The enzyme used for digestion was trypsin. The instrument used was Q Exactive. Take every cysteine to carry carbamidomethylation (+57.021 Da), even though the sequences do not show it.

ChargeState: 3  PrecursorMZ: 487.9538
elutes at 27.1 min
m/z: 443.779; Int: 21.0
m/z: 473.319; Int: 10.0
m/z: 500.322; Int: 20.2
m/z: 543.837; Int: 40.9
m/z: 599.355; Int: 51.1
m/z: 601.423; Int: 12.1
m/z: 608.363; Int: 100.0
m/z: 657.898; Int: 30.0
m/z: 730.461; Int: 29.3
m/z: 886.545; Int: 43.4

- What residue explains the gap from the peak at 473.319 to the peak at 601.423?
  The two peaks differ by 128.104; this matches lysine (K), residue mass 128.095.

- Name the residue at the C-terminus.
  Arginine (R).

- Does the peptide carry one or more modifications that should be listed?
  No.

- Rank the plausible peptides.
  - FVESLGVEKIGKR (prob. 99%)

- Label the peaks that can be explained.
  443.779 y8(2+), 473.319 y4, 500.322 y9(2+), 543.837 y10(2+), 599.355 y11-H2O(2+), 601.423 y5, 608.363 y11(2+), 657.898 y12(2+), 730.461 y6, 886.545 y8

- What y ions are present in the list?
  y4, y5, y6, y8, y9, y10, y11 and y12.

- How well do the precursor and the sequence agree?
  That is an error of +3.0 ppm, since the calculated m/z is 487.9523.